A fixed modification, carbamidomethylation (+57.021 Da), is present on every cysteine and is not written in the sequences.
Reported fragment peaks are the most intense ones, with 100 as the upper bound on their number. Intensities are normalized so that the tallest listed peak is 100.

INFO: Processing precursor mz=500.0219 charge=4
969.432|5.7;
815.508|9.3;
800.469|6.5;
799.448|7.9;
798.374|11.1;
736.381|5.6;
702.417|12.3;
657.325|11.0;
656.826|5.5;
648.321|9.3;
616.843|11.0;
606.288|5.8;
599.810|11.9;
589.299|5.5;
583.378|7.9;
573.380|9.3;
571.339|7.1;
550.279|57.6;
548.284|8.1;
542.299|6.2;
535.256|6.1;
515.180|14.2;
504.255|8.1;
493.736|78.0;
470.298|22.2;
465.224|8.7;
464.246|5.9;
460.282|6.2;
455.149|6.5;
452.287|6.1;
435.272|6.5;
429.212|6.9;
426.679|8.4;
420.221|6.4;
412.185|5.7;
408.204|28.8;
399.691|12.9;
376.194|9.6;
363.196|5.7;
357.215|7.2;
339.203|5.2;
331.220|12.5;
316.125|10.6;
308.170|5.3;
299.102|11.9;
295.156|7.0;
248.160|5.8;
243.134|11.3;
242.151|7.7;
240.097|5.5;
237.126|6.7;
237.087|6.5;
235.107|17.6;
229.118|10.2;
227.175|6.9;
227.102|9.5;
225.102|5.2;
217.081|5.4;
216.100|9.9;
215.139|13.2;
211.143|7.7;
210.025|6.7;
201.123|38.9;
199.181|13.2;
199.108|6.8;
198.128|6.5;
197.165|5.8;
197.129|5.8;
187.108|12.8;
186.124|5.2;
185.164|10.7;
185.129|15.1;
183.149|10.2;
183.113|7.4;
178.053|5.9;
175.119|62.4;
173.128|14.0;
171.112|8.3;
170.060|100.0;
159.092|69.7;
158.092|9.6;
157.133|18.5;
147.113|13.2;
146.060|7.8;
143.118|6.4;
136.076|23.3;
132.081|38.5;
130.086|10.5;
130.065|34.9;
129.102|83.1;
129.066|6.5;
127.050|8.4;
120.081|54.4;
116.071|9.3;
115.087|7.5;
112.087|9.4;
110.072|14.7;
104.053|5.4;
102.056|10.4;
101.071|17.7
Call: DLKIITDVIGNPEEERR
Reliability: 99%
PTMs: none
Theoretical neutral mass: 1996.0589 Da
Source protein: SWI/SNF-related matrix-associated actin-dependent regulator of chromatin subfamily D member 2 (SMARCD2, Q92925)
Organism: Homo sapiens
Ion assignments: imm(E) 102.056; imm(R-17) 112.087; y1-17 158.092; y1 175.119; a2 201.123; b2 229.118; y4(2+) 295.156; y2 331.220; b3-18 339.203; b3 357.215; y6-17(2+) 399.691; y6(2+) 408.204; b4-18 452.287; y7(2+) 465.224; b4 470.298; y8(2+) 493.736; y9(2+) 550.279; b5 583.378; y4 589.299; y10(2+) 599.810; y11-18(2+) 648.321; y11(2+) 657.325; y6-17 798.374; b7 799.448; y8-17 969.432

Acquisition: The sample was obtained from Homo sapiens. Conditions of this sample: material: peripheral blood mononuclear cells; treatment: inflammatory stimulation plus dexamethasone; extract: nuclear proteins; method: Q Exactive LC-MS/MS. Digestion protease: trypsin. The technique used to fragment the peptides was HCD.